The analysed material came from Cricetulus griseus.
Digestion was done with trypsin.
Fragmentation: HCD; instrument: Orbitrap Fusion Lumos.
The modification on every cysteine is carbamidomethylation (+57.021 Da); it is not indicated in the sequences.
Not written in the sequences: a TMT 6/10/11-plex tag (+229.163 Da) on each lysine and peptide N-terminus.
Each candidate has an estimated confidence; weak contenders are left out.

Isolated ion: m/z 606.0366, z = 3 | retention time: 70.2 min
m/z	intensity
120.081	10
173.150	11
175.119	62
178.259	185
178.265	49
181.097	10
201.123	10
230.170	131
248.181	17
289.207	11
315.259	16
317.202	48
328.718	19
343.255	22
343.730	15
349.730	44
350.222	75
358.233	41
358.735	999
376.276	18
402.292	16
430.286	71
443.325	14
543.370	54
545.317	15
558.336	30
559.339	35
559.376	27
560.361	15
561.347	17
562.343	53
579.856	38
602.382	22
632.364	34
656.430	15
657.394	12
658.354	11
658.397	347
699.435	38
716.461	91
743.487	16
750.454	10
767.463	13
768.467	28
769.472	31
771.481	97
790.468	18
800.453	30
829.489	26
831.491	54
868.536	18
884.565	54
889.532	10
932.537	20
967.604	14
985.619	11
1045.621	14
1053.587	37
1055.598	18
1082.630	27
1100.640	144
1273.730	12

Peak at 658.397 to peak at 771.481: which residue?
With a residue mass of 113.084, leucine or isoleucine (L/I) matches the gap of 113.084.

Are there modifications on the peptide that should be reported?
Modifications to report: none.

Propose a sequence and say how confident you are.
SLLDILTDPSKR
Certainty: 99%

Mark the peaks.
| m/z | ion |
|---|---|
| 175.119 | y1+ |
| 716.461 | y4+ |
| 358.735 | y4++ |
| 831.491 | y5+ |
| 932.537 | y6+ |
| 1045.621 | y7+ |
| 579.856 | y8++ |
| 1273.730 | y9+ |
| 750.454 | y11++ |
| 317.202 | b1+ |
| 430.286 | b2+ |
| 543.370 | b3+ |
| 658.397 | b4+ |
| 771.481 | b5+ |
| 884.565 | b6+ |
| 985.619 | b7+ |
| 1100.640 | b8+ |
| 602.382 | y3-NH3+ |
| 699.435 | y4-NH3+ |
| 349.730 | y4-H2O++ |
| 350.222 | y4-NH3++ |
| 967.604 | b7-H2O+ |
| 1082.630 | b8-H2O+ |
| 289.207 | a1+ |
| 402.292 | a2+ |
| 743.487 | a5+ |
| 230.170 | cleaved tag |